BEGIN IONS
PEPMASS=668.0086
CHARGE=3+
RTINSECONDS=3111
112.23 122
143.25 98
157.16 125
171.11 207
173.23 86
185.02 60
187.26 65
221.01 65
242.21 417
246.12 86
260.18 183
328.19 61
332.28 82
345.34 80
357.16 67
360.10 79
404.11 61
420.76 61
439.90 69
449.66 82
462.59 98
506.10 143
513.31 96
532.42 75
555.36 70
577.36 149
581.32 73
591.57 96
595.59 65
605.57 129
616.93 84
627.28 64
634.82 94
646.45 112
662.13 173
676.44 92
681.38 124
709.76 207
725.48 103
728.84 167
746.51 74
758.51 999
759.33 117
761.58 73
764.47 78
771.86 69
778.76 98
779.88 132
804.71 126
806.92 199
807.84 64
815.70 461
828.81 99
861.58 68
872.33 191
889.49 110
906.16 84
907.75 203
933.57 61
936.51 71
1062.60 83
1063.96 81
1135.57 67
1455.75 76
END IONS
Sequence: STAINPGEAVEEKVSLSDR
How sure: 0.99
Could also be: none
Molecular formula: C83H140N24O33 | Mass error: +1.3 ppm | Matched intensity: 55% | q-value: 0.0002 | Order not fixed by the main ion series: S1-T2, E12-K13, S15-R19
Fragment assignments: 577.36 y5, 676.44 y6, 933.57 y8, 1062.60 y9, 581.32 y10(2+), 616.93 y11(2+), 681.38 y12(2+), 709.76 y13(2+), 758.51 y14(2+), 506.10 y14(3+), 815.70 y15(2+), 872.33 y16(2+), 907.75 y17(2+), 605.57 y17(3+), 260.18 b3, 187.26 b4(2+), 157.16 y1-H2O, 360.10 y3-NH3, 171.11 b2-H2O, 242.21 b3-H2O, 345.34 a4, 804.71 b16-H2O(2+) or y7, 662.13 precursor-H2O(3+)

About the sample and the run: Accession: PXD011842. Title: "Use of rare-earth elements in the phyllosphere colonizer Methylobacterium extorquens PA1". Taxonomy: Methylorubrum extorquens PA1. Recorded for this sample: strain: PA1; material: bacterial cells. Cleaved with trypsin. Instrument = Orbitrap Fusion; fragmentation = HCD. Fragment masses are of low resolution, good to about 0.5 m/z.